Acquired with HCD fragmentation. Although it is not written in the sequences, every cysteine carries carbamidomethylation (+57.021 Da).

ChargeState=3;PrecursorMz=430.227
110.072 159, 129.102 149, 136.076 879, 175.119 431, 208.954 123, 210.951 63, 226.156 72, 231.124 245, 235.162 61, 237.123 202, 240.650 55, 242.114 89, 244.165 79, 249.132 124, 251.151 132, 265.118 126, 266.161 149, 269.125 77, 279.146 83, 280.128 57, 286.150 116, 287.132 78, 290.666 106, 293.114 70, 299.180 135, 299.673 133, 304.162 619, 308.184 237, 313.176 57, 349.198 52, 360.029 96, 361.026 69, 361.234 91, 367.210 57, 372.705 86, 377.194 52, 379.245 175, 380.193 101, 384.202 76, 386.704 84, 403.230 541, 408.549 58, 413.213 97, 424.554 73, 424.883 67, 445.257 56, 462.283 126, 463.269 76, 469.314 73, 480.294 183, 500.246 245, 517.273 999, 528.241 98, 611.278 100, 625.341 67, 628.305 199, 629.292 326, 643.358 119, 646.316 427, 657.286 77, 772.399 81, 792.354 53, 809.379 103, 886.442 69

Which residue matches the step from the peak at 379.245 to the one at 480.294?
Measured gap 101.049 versus residue mass 101.048: a match to threonine (T).

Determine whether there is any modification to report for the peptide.
No modifications to list.

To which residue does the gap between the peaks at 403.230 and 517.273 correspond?
With a residue mass of 114.043, asparagine (N) matches the gap of 114.043.

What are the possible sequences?
KHLTYENVER
Assignment confidence: secure, 99%
Next best: none close

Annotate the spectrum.
110.07  immonium H
136.08  immonium Y
175.12  y1
237.12  internal TY-CO
240.65  b4++
249.13  b2-NH3
251.15  internal HL
265.12  internal TY
266.16  b2
286.15  y2-H2O
287.13  y2-NH3
293.11  internal YE
304.16  y2
313.18  b5-H2O++
361.23  b3-H2O
379.25  b3
386.70  b6++
403.23  y3
424.55  prec-NH3+++
462.28  b4-H2O
463.27  b4-NH3
480.29  b4
500.25  y4-NH3
517.27  y4
625.34  b5-H2O
628.31  y5-H2O
629.29  y5-NH3
643.36  b5
646.32  y5
772.40  b6
792.35  y6-NH3
809.38  y6
886.44  b7

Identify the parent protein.
Ras-related protein Rab-11B (RAB11B, Q15907), residues 95 to 104; the same sequence is also encoded elsewhere (other genes: 1).

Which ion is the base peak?
m/z 517.273 is labelled y4, which refers to the last 4 residues (NVER), charge 1+.